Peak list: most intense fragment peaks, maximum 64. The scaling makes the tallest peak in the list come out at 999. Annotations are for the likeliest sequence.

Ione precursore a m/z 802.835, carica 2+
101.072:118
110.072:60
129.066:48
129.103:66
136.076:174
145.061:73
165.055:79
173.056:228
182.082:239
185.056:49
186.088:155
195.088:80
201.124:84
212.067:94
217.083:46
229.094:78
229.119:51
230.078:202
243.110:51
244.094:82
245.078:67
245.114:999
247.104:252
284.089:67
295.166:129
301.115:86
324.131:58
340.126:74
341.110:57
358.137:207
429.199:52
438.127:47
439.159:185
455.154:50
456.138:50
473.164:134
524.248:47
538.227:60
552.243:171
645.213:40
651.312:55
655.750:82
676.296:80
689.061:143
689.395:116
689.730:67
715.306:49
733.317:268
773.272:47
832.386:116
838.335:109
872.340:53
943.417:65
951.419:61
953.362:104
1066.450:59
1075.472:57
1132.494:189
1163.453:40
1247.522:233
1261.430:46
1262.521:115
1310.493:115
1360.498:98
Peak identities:
  182.08 y(1) +Y
  295.17 y(2) +L
  676.30 y(5) +HED
  733.32 y(6) +G
  832.39 y(7) +V
  1075.47 y(9) +DQ
  1132.49 y(10) +G
  1247.52 y(11) +D
  173.06 b(2) +DG
  230.08 b(3) +G
  358.14 b(4) +Q
  473.16 b(5) +D
  645.21 b(7) +GD
  773.27 b(8) +Q
  872.34 b(9) +V
  1310.49 b(13)
  655.75 b(13)^2+
  715.31 y(6)-H2O
  943.42 y(8)-NH3
  212.07 b(3)-H2O
  340.13 b(4)-H2O
  341.11 b(4)-NH3
  455.15 b(5)-H2O
  456.14 b(5)-NH3
  145.06 a(2)
  186.09 int(GQ)
  195.09 int(GH)
  201.12 int(DL-CO)
  217.08 int(ED-CO)
  229.12 int(DL)
  243.11 int(GGQ)
  244.09 int(QD)
  245.08 int(ED)
  301.12 int(GQD)
  324.13 int(GHE)
  439.16 int(GHED)
  101.07 Q immonium
  110.07 H immonium
  136.08 Y immonium
Peptide call: DGGQDGDQVGHEDLY [99%]
Modified residues: none
Matched intensity: 58%
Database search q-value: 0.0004
From protein: Proenkephalin-B (Pdyn, O35417)
Position in protein: 185-199
Species: Mus musculus
Observed mass: 1603.655 Da
Order taken from the database: D1-G2, H11-D13

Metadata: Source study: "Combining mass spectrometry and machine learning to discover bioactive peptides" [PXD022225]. The specimen is from Mus musculus. No enzymatic digestion preceded the measurement of these peptides. The data were collected using HCD fragmentation.